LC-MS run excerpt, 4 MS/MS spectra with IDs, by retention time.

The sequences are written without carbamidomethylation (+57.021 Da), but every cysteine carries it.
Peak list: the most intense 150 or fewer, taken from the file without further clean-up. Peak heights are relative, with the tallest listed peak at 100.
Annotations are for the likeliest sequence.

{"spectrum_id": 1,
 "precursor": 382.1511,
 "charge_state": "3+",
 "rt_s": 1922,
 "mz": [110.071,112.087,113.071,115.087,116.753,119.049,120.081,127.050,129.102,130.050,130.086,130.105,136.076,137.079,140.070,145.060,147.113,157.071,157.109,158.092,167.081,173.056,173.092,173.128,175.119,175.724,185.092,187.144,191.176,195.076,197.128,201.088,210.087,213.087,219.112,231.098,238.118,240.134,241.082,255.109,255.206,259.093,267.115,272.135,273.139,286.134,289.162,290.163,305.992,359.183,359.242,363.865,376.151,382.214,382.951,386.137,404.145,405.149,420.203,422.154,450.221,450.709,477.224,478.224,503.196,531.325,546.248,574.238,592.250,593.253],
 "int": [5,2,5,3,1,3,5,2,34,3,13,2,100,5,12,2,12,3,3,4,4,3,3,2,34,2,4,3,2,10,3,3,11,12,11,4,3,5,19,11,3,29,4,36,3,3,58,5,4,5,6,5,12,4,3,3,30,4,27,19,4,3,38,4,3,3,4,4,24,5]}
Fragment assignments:
175.12 → y1 +R
289.16 → y2 +N
420.20 → y3 +M
477.22 → y4 +G
592.25 → y5 +N(+0.98)
259.09 → b2 +EE
422.15 → b3 +Y
157.11 → y1-H2O
158.09 → y1-NH3
272.14 → y2-NH3
241.08 → b2-H2O
404.15 → b3-H2O
231.10 → a2
376.15 → parent-H2O+++
145.06 → internal N(+0.98)G-CO
173.06 → internal N(+0.98)G
112.09 → immonium R-NH3
136.08 → immonium Y
137.08 → immonium Y M+1
273.14 → y2-NH3 M+1
290.16 → y2 M+1
405.15 → b3-H2O M+1
478.22 → y4 M+1
593.25 → y5 M+1
Interpretation: EEYMN(+0.98)GMNR 99%
Explained intensity: 65%
From protein: Alpha-S1-casein (CSN1S1, P47710)
Taxon: Homo sapiens

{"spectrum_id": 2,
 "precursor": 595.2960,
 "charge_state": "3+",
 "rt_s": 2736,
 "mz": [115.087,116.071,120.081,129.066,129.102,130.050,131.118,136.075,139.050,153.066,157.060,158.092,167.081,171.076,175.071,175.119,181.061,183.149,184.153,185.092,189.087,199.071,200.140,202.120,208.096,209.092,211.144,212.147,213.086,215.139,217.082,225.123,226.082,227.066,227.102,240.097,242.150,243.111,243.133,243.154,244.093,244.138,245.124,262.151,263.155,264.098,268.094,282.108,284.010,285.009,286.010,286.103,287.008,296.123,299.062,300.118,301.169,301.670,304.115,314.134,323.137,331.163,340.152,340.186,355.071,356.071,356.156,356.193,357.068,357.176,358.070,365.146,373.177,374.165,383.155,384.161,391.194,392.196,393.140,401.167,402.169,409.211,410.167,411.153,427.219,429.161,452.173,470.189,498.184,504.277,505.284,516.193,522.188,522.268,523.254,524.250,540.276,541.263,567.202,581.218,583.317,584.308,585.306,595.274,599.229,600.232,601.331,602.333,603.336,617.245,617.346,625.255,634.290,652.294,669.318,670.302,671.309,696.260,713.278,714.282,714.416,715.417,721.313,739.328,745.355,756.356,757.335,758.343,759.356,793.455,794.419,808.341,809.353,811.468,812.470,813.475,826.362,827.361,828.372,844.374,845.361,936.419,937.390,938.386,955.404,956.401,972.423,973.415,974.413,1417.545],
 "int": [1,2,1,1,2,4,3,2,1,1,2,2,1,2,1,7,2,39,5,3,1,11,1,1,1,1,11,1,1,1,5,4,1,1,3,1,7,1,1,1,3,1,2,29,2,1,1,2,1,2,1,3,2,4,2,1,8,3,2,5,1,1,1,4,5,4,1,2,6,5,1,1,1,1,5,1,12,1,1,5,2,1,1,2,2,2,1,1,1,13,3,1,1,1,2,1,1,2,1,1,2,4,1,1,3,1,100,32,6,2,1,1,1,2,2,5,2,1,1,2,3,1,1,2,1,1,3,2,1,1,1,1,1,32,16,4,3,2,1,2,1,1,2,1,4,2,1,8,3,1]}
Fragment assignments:
175.12 → y1 +R
262.15 → y2 +S
391.19 → y3 +E
504.28 → y4 +L
601.33 → y5 +P
301.17 → y5++
714.42 → y6 +I
811.47 → y7 +P
242.15 → b2 +LQ
357.18 → b3 +N(+0.98)
541.26 → b5 +PS
670.30 → b6 +E
757.34 → b7 +S
844.37 → b8 +S
973.42 → b9 +E
158.09 → y1-NH3
244.14 → y2-H2O
245.12 → y2-NH3
374.17 → y3-NH3
583.32 → y5-H2O
584.31 → y5-NH3
793.46 → y7-H2O
225.12 → b2-NH3
340.15 → b3-NH3
523.25 → b5-H2O
652.29 → b6-H2O
739.33 → b7-H2O
826.36 → b8-H2O
955.40 → b9-H2O
157.06 → internal SS-H2O
167.08 → internal PS-H2O
175.07 → internal SS
183.15 → internal PI-CO
185.09 → internal PS
189.09 → internal SE-CO
199.07 → internal SE-H2O
209.09 → internal EP-H2O
211.14 → internal PI
213.09 → internal N(+0.98)P
215.14 → internal LE-CO
217.08 → internal SE
227.10 → internal EP
243.13 → internal LE
244.09 → internal QN(+0.98)
282.11 → internal N(+0.98)PS-H2O
286.10 → internal SES-H2O
296.12 → internal PSE-H2O
300.12 → internal N(+0.98)PS
304.12 → internal SES
314.13 → internal PSE
340.19 → internal EPI
401.17 → internal PSES
427.22 → internal SEPI
429.16 → internal N(+0.98)PSE
617.25 → internal PSESSE
184.15 → internal PI-CO M+1
212.15 → internal PI M+1
243.15 → b2 M+1
263.16 → y2 M+1
301.67 → y5++ M+1
392.20 → y3 M+1
402.17 → internal PSES M+1
505.28 → y4 M+1
585.31 → y5-NH3 M+1
602.33 → y5 M+1
603.34 → y5 M+2
671.31 → b6 M+1
715.42 → y6 M+1
758.34 → b7 M+1
812.47 → y7 M+1
813.48 → y7 M+2
827.36 → b8-H2O M+1
956.40 → b9-H2O M+1
974.41 → b9 M+1
Interpretation: LQN(+0.98)PSESSEPIPLESR 90%; LQ(+0.98)NPSESSEPIPLESR 10%
These differ only in where the modification sits.
Explained intensity: 83%
From protein: Alpha-S1-casein (CSN1S1, P47710)
Taxon: Homo sapiens

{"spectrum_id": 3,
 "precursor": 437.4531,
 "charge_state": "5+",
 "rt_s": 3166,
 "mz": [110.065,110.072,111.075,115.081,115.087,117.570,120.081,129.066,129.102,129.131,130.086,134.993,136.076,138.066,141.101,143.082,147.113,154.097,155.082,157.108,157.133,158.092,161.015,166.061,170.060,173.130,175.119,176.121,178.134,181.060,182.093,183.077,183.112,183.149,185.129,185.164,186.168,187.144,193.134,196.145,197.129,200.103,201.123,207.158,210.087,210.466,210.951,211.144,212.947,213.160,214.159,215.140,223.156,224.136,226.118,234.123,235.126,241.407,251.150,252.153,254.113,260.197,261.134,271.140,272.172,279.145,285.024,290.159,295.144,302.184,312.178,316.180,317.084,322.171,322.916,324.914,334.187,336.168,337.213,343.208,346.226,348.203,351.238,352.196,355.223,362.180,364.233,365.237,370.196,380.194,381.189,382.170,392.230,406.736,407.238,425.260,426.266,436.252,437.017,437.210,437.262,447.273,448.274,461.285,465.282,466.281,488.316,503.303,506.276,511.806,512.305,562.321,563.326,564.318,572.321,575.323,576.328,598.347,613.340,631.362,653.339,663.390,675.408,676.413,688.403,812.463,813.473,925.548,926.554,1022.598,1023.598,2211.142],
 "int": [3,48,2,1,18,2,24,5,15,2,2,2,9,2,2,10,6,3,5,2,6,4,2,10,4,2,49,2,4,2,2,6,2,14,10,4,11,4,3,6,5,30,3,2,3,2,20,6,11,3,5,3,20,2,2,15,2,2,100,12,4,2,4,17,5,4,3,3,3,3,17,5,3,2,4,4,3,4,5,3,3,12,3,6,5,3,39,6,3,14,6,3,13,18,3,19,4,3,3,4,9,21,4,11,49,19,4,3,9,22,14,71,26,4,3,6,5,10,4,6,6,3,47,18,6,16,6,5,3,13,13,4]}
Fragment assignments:
175.12 → y1 +R
312.18 → y2 +H
425.26 → y3 +L
562.32 → y4 +H
675.41 → y5 +L
812.46 → y6 +H
406.74 → y6++
925.55 → y7 +L
1022.60 → y8 +P
511.81 → y8++
251.15 → b2 +LH
364.23 → b3 +L
465.28 → b4 +T
157.11 → y1-H2O
158.09 → y1-NH3
346.23 → b3-H2O
447.27 → b4-H2O
224.14 → b4-H2O++
631.36 → b6-H2O
316.18 → b6-H2O++
223.16 → a2
115.09 → internal AA-CO
143.08 → internal AA
183.15 → internal LP-CO
187.14 → internal LT-CO
197.13 → internal LT-H2O
200.10 → internal QA
211.14 → internal LP
215.14 → internal LT
271.14 → internal QAA
334.19 → internal HLT-H2O
348.20 → internal PLH
352.20 → internal HLT
461.29 → internal LPLH
598.35 → internal PLHLH
110.07 → immonium H
111.08 → immonium H M+1
176.12 → y1 M+1
252.15 → b2 M+1
365.24 → b3 M+1
407.24 → y6++ M+1
426.27 → y3 M+1
448.27 → b4-H2O M+1
466.28 → b4 M+1
512.31 → y8++ M+1
563.33 → y4 M+1
676.41 → y5 M+1
813.47 → y6 M+1
926.55 → y7 M+1
1023.60 → y8 M+1
Interpretation: LHLTPSQAAQLPLHLHLHR as its M+1 isotope 90%
Explained intensity: 68%
From protein: Mitochondrial mRNA pseudouridine synthase RPUSD3 (RPUSD3, Q6P087)
Taxon: Homo sapiens

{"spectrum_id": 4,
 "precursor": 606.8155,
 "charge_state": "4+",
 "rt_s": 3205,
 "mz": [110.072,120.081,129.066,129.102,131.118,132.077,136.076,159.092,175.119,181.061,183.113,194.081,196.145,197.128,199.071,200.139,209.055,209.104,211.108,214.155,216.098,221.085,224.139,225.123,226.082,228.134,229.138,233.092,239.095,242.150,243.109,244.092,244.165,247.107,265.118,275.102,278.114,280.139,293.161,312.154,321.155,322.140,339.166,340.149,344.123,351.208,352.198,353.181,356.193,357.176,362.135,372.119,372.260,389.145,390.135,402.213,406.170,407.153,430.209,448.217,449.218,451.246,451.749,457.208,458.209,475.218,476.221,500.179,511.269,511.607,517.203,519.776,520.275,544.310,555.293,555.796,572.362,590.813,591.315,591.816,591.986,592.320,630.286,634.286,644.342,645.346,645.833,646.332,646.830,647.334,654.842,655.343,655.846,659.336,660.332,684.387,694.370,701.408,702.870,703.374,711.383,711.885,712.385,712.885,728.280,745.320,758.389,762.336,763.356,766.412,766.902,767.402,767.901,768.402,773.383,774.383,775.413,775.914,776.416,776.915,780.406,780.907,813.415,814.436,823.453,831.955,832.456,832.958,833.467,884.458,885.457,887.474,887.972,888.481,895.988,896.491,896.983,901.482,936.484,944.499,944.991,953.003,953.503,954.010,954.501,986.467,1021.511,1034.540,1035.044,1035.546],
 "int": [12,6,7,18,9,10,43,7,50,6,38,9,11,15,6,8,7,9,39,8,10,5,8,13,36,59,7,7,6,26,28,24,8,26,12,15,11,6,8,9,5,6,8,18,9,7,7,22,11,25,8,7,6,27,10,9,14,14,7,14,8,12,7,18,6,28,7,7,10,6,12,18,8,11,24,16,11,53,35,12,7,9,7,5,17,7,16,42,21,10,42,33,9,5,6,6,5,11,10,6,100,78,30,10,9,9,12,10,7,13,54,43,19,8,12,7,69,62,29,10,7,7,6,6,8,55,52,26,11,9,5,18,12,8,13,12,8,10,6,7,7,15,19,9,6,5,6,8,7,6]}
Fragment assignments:
175.12 → y1 +R
572.36 → y4 +QIR
701.41 → y5 +E
351.21 → y5++
901.48 → y7 +AQ(+0.98)
451.25 → y7++
519.78 → y8++ +H
555.29 → y9++ +A
590.81 → y10++ +A
654.84 → y11++ +Q
711.38 → y12++ +L
775.41 → y13++ +Q
831.96 → y14++ +L
895.99 → y15++ +Q
953.00 → y16++ +N
1034.54 → y17++ +Y
228.13 → b2 +LN
357.18 → b3 +E
634.29 → b5 +YN
762.34 → b6 +Q
813.42 → y6-NH3
884.46 → y7-NH3
1021.51 → y8-NH3
511.27 → y8-NH3++
645.83 → y11-H2O++
646.33 → y11-NH3++
702.87 → y12-NH3++
766.41 → y13-H2O++
766.90 → y13-NH3++
887.47 → y15-NH3++
944.50 → y16-NH3++
211.11 → b2-NH3
339.17 → b3-H2O
340.15 → b3-NH3
745.32 → b6-NH3
986.47 → b8-NH3
200.14 → a2
209.10 → internal AH
214.16 → internal QL-CO
216.10 → internal NE-CO
226.08 → internal NE-H2O
242.15 → internal QL
243.11 → internal NQ
244.09 → internal NE
278.11 → internal YN
280.14 → internal AAH
356.19 → internal NQL
389.15 → internal NEY-H2O
406.17 → internal YNQ
407.15 → internal NEY
110.07 → immonium H
136.08 → immonium Y
229.14 → b2 M+1
451.75 → y7++ M+1
520.28 → y8++ M+1
555.80 → y9++ M+1
591.32 → y10++ M+1
591.82 → y10++ M+2
592.32 → y10++ M+3
646.83 → y11-NH3++ M+1
647.33 → y11-NH3++ M+2
655.34 → y11++ M+1
655.85 → y11++ M+2
703.37 → y12-NH3++ M+1
711.89 → y12++ M+1
712.39 → y12++ M+2
712.89 → y12++ M+3
767.40 → y13-NH3++ M+1
767.90 → y13-NH3++ M+2
768.40 → y13-NH3++ M+3
775.91 → y13++ M+1
776.42 → y13++ M+2
776.92 → y13++ M+3
832.46 → y14++ M+1
832.96 → y14++ M+2
833.47 → y14++ M+3
885.46 → y7-NH3 M+1
887.97 → y15-NH3++ M+1
888.48 → y15-NH3++ M+2
896.49 → y15++ M+1
953.50 → y16++ M+1
954.01 → y16++ M+2
1035.04 → y17++ M+1
1035.55 → y17++ M+2
Interpretation: LNEYNQLQLQAAHAQ(+0.98)EQIRR 95%
Explained intensity: 74%
From protein: Alpha-S1-casein (CSN1S1, P47710)
Taxon: Homo sapiens

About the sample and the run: This sample is of Homo sapiens origin. The peptides result from digestion with trypsin. MS2 fragmentation method: HCD.